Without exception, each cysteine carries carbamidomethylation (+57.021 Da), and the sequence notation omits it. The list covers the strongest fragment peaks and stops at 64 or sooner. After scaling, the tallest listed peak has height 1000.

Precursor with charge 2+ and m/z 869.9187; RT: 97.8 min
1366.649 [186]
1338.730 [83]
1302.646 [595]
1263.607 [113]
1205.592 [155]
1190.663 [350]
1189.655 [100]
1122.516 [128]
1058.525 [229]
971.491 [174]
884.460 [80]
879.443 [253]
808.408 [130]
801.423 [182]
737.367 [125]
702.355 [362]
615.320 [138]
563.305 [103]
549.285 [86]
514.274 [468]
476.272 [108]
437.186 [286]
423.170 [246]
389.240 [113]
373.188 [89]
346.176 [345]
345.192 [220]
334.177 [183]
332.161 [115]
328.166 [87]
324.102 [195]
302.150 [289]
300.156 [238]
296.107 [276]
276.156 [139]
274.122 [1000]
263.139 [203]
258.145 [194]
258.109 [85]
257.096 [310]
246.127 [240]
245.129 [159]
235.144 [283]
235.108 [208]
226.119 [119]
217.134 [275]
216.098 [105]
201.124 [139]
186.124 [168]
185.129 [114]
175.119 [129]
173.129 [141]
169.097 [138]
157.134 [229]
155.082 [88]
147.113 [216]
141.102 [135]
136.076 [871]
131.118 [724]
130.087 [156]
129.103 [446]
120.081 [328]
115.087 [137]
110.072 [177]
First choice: FGPAPFSSM(+15.99)VSTPQNR
Probability: 0.99
Elemental formula: C76H115N21O24S
Explained intensity: 26%
Cleavages seen: 8 of 15
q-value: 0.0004
Protein's organism: Mus musculus
Fragment assignments:
120.081,imm(F)
175.119,y1
302.150,b3
345.192,a4
373.188,b4
514.274,y4
615.320,y5
702.355,y6
801.423,y7
884.460,y8-CH4SO
971.491,y9-CH4SO
1058.525,y10-CH4SO
1122.516,y10
1205.592,y11-CH4SO
1302.646,y12-CH4SO
1366.649,y12

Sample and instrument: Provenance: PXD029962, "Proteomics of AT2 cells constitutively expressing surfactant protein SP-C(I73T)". The sample was obtained from Mus musculus. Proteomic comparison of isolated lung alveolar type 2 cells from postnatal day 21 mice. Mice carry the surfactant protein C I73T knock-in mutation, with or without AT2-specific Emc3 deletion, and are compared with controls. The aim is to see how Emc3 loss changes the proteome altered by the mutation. AT2 cells isolated, proteins extracted by MPLEx, reduced, alkylated, trypsin digested, C18 desalted; nanoLC (70 cm C18) on Q Exactive HF-X, data-dependent HCD, label-free. Sample details: strain: C57BL/6J; material: isolated lung alveolar type 2 cells; genotype: Sftpc I73T knock-in (I73T/CreERT). The peptides come from proteins digested with trypsin. Fragmented by HCD.